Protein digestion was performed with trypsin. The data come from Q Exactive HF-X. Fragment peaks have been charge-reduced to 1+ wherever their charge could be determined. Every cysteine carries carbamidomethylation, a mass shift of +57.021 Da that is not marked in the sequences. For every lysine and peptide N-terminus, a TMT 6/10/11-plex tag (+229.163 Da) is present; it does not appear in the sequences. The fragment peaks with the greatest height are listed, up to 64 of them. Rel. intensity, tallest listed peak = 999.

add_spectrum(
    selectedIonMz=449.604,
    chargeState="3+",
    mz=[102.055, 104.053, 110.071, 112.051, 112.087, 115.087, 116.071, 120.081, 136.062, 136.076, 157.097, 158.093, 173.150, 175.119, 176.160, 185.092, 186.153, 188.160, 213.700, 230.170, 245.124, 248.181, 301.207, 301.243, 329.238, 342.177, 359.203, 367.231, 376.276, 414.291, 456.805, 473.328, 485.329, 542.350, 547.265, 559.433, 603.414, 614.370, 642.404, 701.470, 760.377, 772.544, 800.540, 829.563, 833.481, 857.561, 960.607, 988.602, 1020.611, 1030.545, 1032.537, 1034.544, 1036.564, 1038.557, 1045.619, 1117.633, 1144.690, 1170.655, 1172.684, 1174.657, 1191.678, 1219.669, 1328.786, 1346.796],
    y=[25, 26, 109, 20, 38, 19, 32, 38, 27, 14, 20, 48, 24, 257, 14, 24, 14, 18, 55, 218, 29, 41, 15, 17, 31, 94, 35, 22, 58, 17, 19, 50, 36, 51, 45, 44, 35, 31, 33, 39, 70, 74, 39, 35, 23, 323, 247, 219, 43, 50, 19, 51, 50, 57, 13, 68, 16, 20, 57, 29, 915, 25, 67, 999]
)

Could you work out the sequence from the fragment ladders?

The precursor ion at m/z 449.604 carries charge 3+, so its neutral mass is 1345.790 Da.

y ladder from the C-terminus, baseline water + proton = 19.018:
y1 175.119: +156.101 = R
y3 359.203: +184.084 = possibly P + S (order not shown)
y5 547.265: +188.062 = possibly G + M, or S + T (order not shown)
y 760.377: +213.112 = possibly G + R, or N + V (order not shown)
Intact peptide (MH+) less the final y ion: 586.42 = K(+229.16) with the terminal +229.16

b series, N-terminal end first, starting from the mass of a proton (1.007):
b 701.470: +700.463 = possibly K(+229.16) + N, after taking off the terminal +229.16 (order not shown)
b 800.540: +99.070 = V
b 857.561: +57.021 = G
b 988.602: +131.041 = M
b 1172.684: +184.082 = possibly P + S (order not shown)
Going from the last b ion to the whole peptide (MH+ minus water): 156.10 = R

The complement of y 760.377 lies 114.04 from b 701.470: perhaps N, or G + G

Putting the steps together: K[gap 114.04]VGM[gap 184.082]R. This is not a full sequence.

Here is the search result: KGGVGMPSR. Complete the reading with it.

GG weighs 114.043, for the gap of 114.04.
PS weighs 184.085, for the gap of 184.082.
Total: 1345.791 Da calculated, 1345.790 Da from the precursor.

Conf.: 0.99
Labelled peaks: 1346.796 is parent, 857.561 is b5, 175.119 is y1, 960.607 is a6, 988.602 is b6, 230.170 is cleaved tag, 342.177 is y3-NH3, 772.544 is a4, 760.377 is y8, 1172.684 is b8, 158.093 is y1-NH3, 547.265 is y5, 559.433 is a1, 800.540 is b4, 701.470 is b3, 112.087 is Imm-R-NH3, 829.563 is a5, 359.203 is y3, 245.124 is y2-NH3, 104.053 is Imm-M, 1144.690 is a8